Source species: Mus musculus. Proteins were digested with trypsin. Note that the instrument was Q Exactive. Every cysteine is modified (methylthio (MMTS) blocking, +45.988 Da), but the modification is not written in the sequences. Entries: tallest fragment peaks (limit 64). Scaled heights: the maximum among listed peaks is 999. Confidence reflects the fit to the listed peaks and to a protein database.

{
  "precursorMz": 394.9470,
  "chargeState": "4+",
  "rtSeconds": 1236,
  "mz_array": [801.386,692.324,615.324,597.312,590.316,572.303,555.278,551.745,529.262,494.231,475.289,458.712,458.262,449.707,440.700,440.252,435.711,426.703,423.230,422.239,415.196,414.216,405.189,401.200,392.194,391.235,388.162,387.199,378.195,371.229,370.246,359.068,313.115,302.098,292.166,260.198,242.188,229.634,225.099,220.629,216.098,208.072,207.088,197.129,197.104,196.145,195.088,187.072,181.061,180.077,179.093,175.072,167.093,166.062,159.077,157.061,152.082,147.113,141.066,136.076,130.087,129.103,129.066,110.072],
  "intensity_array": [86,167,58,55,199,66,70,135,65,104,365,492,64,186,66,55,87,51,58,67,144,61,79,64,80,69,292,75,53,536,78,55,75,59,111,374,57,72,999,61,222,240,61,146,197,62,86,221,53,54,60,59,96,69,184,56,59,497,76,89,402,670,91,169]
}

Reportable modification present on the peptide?
Yes, the peptide carries deamidation on N8.

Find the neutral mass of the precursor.
That works out to 1575.759 Da: (m/z − 1.00728) × 4.

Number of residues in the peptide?
It contains 14 residues.

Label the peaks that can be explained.
y1: 147.113
y2: 260.198
y4: 475.289
y5: 590.316
b2: 225.099
b3: 388.162
b5: 615.324
b7: 801.386
b7 2+: 401.200
b8 2+: 458.712
b9 2+: 494.231
b10 2+: 551.745
y1-H2O: 129.103
y1-NH3: 130.087
y2-H2O: 242.188
y3-H2O: 370.246
y3-NH3: 371.229
y4-NH3: 458.262
y4-NH3 2+: 229.634
y5-H2O: 572.303
b2-H2O: 207.088
b5-H2O: 597.312
b7-H2O 2+: 392.194
b8-H2O 2+: 449.707
a2: 197.104
GE-CO internal: 159.077
GE internal: 187.072
SQ internal: 216.098
YK internal: 292.166
GEN(deam) internal: 302.098
YKV internal: 391.235
immonium H: 110.072
immonium Y: 136.076

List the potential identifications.
* SHYKVGEN(deam)ADSQIK, firm

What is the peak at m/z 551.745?
Ion b10 2+ is the peak at m/z 551.745: the first 10 residues (SHYKVGENAD), charge 2+.

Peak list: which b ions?
b2, b3, b5, b7, b8, b9 and b10.

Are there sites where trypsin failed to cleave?
The chain stayed uncut after K4, which makes 1.